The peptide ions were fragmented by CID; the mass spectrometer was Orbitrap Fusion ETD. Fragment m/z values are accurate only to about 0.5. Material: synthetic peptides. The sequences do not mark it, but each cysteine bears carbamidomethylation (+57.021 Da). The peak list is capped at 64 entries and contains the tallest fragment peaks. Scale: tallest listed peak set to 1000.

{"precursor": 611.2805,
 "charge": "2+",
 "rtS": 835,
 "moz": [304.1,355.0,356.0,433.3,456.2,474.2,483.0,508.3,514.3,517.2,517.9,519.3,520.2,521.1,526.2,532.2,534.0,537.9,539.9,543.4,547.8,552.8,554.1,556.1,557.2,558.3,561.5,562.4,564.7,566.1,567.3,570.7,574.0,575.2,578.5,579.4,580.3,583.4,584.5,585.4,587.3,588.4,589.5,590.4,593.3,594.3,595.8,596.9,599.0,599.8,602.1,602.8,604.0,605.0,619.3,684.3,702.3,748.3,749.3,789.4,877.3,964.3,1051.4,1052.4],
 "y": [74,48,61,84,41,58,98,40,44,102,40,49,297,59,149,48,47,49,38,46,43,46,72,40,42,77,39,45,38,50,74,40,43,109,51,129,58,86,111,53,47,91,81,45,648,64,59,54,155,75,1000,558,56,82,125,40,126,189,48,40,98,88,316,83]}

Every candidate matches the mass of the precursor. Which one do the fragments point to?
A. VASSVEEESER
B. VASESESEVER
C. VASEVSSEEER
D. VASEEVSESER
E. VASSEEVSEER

E, which is VASSEEVSEER.

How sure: 90%
Peak labels: y2 at 304.1, y3 at 433.3, b5-H2O at 456.2, b5 at 474.2, y9-H2O(2+) at 517.2, y4 at 520.2, y4 13C at 521.1, y9(2+) at 526.2, a6 at 575.2, p-H2O(2+) at 602.1, y5 at 619.3, b7-H2O at 684.3, b7 at 702.3, y6 at 748.3, y6 13C at 749.3, b8 at 789.4, y7 at 877.3, y8 at 964.3, y9 at 1051.4, y9 13C at 1052.4